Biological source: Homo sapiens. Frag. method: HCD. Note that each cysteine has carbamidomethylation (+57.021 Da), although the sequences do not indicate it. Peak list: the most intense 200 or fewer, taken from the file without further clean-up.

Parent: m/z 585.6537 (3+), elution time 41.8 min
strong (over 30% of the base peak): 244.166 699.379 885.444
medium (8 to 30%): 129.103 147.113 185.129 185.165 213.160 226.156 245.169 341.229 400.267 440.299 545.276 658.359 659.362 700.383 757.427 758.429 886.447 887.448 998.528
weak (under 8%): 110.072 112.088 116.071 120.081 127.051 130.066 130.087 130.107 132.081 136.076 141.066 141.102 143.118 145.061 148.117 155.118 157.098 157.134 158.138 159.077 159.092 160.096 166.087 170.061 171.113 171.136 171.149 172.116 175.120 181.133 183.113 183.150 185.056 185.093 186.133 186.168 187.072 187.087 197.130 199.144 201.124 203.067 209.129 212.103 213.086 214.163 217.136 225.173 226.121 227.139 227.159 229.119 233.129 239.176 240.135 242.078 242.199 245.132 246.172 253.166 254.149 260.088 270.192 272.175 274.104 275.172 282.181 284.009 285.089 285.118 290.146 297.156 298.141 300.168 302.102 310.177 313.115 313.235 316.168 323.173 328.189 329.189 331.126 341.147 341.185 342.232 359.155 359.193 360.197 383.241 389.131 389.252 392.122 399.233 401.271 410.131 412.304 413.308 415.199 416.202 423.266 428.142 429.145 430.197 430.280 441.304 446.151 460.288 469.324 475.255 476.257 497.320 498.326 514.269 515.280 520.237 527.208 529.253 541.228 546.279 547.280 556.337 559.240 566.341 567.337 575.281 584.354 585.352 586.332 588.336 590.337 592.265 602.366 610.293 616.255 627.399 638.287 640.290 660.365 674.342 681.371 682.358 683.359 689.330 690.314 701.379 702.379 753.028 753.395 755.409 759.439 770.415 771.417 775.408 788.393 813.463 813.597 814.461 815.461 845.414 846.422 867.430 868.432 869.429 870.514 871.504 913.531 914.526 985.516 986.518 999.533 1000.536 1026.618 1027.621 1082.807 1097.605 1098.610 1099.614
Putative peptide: RIAVGSDADIVIWDPK
How sure: 0.99
Elemental formula: C79H127N21O24; Monoisotopic mass: 1753.9363 Da; Share of listed intensity explained: 79%; Bonds covered: 13 of 15; Protein: Dihydropyrimidinase (DPYS, Q14117); Residues: 394-409; Taxon: Homo sapiens; Neutral mass: 1753.939 Da; Order not shown by the fragments: R1-I2, S6-D7
What each peak is: 112.088 is imm(R-NH3) | 127.051 is GS-H2O internal | 129.103 is y1-H2O | 130.087 is y1-NH3 | 130.107 is y1-H2O isotope | 143.118 is AV-CO internal | 145.061 is GS internal | 147.113 is y1 | 148.117 is y1 isotope | 157.098 is VG internal | 157.134 is IA-CO internal | 158.138 is IA-CO internal isotope | 159.077 is DA-CO internal | 159.092 is imm(W) | 160.096 is imm(W) isotope | 171.113 is AV internal | 185.056 is SD-H2O internal | 185.093 is DP-CO internal | 185.129 is IA internal | 185.165 is IV-CO internal | 186.133 is IA internal isotope | 186.168 is IV-CO internal isotope | 187.072 is DA internal | 201.124 is DI-CO internal | 203.067 is SD internal | 213.086 is DP internal | 213.160 is IV internal | 214.163 is IV internal isotope | 226.156 is y2-H2O | 227.139 is y2-NH3 | 227.159 is y2-H2O isotope | 229.119 is DI internal | 242.078 is GSD-H2O internal | 242.199 is a2 | 244.166 is y2 | 245.169 is y2 isotope | 246.172 is y2 2nd isotope | 253.166 is b2-NH3 | 260.088 is GSD internal | 270.192 is b2 | 274.104 is SDA internal | 313.235 is a3 | 328.189 is DIV internal | 329.189 is DIV internal isotope | 331.126 is GSDA internal | 341.185 is y3-H2O | 341.229 is b3 | 342.232 is b3 isotope | 359.155 is VGSD internal | 359.193 is y3 | 360.197 is y3 isotope | 389.131 is SDAD internal | 412.304 is a4 | 413.308 is a4 isotope | 415.199 is IWD internal | 416.202 is IWD internal isotope | 440.299 is b4 | 441.304 is b4 isotope | 469.324 is a5 | 497.320 is b5 | 498.326 is b5 isotope | 514.269 is VIWD internal | 545.276 is y4 | 546.279 is y4 isotope | 547.280 is y4 2nd isotope | 566.341 is b6-H2O | 658.359 is y5 | 659.362 is y5 isotope | 660.365 is y5 2nd isotope | 681.371 is b7-H2O | 682.358 is b7-NH3 | 683.359 is b7-NH3 isotope | 699.379 is b7 | 700.383 is b7 isotope | 753.395 is b8-NH3 | 757.427 is y6 | 758.429 is y6 isotope | 770.415 is b8 | 771.417 is b8 isotope | 867.430 is b9-H2O | 870.514 is y7 | 885.444 is b9 | 886.447 is b9 isotope | 887.448 is b9 2nd isotope | 998.528 is b10 | 999.533 is b10 isotope | 1000.536 is b10 2nd isotope | 1097.605 is b11 | 1098.610 is b11 isotope | 1099.614 is b11 2nd isotope